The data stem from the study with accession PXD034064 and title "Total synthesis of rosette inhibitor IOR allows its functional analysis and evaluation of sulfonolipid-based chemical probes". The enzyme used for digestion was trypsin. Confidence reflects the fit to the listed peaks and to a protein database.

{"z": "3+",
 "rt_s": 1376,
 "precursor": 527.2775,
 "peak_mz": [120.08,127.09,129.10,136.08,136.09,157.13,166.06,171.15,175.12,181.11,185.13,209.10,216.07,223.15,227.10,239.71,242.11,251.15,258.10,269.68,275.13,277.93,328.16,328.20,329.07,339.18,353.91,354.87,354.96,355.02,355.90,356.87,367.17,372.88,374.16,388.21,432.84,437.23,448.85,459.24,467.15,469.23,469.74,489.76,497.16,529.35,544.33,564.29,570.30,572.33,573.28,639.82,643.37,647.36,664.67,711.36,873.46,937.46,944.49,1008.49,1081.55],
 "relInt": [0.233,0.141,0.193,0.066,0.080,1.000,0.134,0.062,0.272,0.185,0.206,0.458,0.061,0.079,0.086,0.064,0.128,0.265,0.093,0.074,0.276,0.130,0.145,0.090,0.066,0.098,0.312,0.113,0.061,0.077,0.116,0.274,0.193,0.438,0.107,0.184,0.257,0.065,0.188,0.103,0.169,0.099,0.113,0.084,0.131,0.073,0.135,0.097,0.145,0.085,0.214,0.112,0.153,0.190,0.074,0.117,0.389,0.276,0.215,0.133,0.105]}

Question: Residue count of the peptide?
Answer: Peptide length = 13 residues.

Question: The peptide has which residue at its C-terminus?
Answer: Arginine (R).

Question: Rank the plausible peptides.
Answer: AIIHHAPEFNM[+15.9949]KR 99%

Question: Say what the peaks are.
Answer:
157.13,a2
873.46,y7-CH4SO
937.46,y7
175.12,y1
120.08,imm(F)
944.49,y8-CH4SO
573.28,y9²⁺
185.13,b2
647.36,y5-CH4SO
388.21,int IHH
643.37,b6
544.33,a5
1008.49,y8
711.36,y5
469.74,y7²⁺ M+1
1081.55,y9-CH4SO
469.23,y7²⁺
564.29,y4
572.33,b5
437.23,y7-CH4SO²⁺